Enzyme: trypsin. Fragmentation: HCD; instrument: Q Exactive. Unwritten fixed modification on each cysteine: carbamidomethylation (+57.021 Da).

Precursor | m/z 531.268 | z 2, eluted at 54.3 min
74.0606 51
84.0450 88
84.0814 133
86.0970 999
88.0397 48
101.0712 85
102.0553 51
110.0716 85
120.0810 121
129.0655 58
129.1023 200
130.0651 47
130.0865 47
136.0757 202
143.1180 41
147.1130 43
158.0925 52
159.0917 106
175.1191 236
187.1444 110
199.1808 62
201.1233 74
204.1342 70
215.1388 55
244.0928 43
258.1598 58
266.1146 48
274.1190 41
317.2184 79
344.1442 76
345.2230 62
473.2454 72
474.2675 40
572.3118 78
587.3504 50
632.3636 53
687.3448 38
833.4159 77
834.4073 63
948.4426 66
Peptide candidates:
#1 IDDMIEGLR, confident, 99%
Modifications: none; Elemental formula: C44H76N12O16S; Theoretical neutral mass: 1060.5223 Da; Intensity explained: 48%; Bonds covered: 7 of 8; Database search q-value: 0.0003; Measured neutral mass: 1060.521 Da
Peak identities: 86.0970 [Imm-L/I], 175.1191 [y1], 84.0450 [Imm-E-H2O], 833.4159 [y7], 344.1442 [b3], 201.1233 [a2], 948.4426 [y8], 345.2230 [y3], 158.0925 [y1-NH3], 102.0553 [Imm-E], 587.3504 [y5], 88.0397 [Imm-D], 474.2675 [y4]